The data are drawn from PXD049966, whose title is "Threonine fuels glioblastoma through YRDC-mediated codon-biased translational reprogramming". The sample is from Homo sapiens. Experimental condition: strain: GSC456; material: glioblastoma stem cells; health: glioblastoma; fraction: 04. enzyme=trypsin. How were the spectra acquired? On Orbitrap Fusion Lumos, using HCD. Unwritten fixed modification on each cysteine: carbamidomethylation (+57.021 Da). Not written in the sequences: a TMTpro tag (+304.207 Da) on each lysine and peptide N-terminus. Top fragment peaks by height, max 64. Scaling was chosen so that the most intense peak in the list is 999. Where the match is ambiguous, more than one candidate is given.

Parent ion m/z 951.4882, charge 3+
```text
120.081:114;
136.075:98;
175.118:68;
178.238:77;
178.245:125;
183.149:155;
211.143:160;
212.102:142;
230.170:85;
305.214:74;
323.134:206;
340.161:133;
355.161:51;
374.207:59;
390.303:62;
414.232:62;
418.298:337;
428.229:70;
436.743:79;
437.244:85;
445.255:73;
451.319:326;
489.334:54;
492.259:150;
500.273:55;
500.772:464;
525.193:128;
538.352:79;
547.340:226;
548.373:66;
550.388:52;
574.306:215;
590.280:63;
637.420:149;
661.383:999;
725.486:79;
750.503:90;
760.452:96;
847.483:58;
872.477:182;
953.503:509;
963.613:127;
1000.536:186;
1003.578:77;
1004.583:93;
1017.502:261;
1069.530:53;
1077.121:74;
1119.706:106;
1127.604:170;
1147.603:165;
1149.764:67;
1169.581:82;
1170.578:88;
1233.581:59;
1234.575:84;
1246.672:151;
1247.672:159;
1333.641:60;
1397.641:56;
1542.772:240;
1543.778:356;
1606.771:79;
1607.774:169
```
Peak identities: 175.118 [y1 +R], 1017.502 [y8], 1233.581 [y10 +TD], 1606.771 [y13 +PLY], 418.298 [b1 +I], 547.340 [b2 +E], 661.383 [b3 +N], 872.477 [b5 +PN], 1000.536 [b6 +Q], 1147.603 [b7 +F], 1246.672 [b8 +V], 953.503 [y8-CH4SO], 1169.581 [y10-CH4SO], 1542.772 [y13-CH4SO], 390.303 [a1], 340.161 [PNQ internal], 355.161 [PQE internal], 374.207 [PLY internal], 590.280 [PLYTD internal], 120.081 [immonium F], 136.075 [immonium Y], 305.214 [intact tag], 1170.578 [y10-CH4SO isotope], 1234.575 [y10 isotope], 1247.672 [b8 isotope], 1543.778 [y13-CH4SO isotope]
Suggested sequence: IENPNQFVPLYTDPQEVLEM(ox)R
Confidence: 99%
Modified residues: oxidation on M20; Theoretical neutral mass: 2851.4387 Da; Precursor mass error: +1.4 ppm; Matched intensity: 52%